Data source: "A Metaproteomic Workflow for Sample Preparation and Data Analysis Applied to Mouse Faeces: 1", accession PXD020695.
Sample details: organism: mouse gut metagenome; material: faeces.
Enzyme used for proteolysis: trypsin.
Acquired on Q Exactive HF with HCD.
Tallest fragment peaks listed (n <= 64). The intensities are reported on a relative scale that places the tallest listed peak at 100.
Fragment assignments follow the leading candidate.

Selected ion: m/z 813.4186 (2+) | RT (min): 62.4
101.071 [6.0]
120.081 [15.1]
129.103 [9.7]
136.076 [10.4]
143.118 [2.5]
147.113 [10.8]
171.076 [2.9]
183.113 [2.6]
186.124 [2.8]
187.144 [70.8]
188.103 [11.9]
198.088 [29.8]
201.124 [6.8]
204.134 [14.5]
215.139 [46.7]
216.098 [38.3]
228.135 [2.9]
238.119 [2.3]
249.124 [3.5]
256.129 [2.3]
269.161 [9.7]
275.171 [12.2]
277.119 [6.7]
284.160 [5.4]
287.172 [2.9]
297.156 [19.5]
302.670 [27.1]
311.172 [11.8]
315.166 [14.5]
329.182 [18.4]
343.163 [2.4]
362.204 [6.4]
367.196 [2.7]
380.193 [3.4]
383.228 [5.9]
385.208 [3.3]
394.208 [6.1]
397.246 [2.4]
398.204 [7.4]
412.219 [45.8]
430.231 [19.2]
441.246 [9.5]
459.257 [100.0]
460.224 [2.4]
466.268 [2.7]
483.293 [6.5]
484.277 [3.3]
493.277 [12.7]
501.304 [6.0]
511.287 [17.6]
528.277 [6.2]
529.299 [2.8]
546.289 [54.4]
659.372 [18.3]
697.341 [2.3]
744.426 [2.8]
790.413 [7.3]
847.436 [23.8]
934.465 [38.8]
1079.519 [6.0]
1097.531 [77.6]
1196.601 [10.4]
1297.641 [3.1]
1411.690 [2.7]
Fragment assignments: [(129.10, "y1-H2O"), (136.08, "imm Y"), (147.11, "y1"), (183.11, "int(TV-H2O)"), (186.12, "y2-H2O"), (187.14, "a2"), (188.10, "int(NT-CO)"), (198.09, "int(NT-H2O)"), (201.12, "int(TV)"), (204.13, "y2"), (215.14, "b2"), (216.10, "int(NT)"), (228.14, "int(LN)"), (238.12, "int(PSA-H2O)"), (256.13, "int(PSA)"), (275.17, "y3"), (297.16, "int(NTV-H2O)"), (311.17, "b3-H2O"), (315.17, "int(NTV)"), (329.18, "b3"), (343.16, "int(SPSA)"), (362.20, "y4"), (385.21, "int(LSPS)"), (412.22, "b4-H2O"), (430.23, "b4"), (441.25, "y5-H2O"), (459.26, "y5"), (501.30, "a5"), (511.29, "b5-H2O"), (528.28, "y6-H2O"), (529.30, "b5"), (546.29, "y6"), (659.37, "y7"), (697.34, "y14-H2O^2+"), (790.41, "y8"), (847.44, "y9"), (934.47, "y10"), (1079.52, "y11-H2O"), (1097.53, "y11"), (1196.60, "y12"), (1297.64, "y13"), (1411.69, "y14")]
Peptide: TLNTVYSGMLSPSAGK
Reliability: 0.99
Elemental formula: C70H116N18O24S | Precursor error: +5.9 ppm | Intensity explained: 85% | Backbone bonds with an ion: 14 of 15 | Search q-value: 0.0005 | Neutral mass: 1624.823 Da | Residues the ladder does not order: T1-L2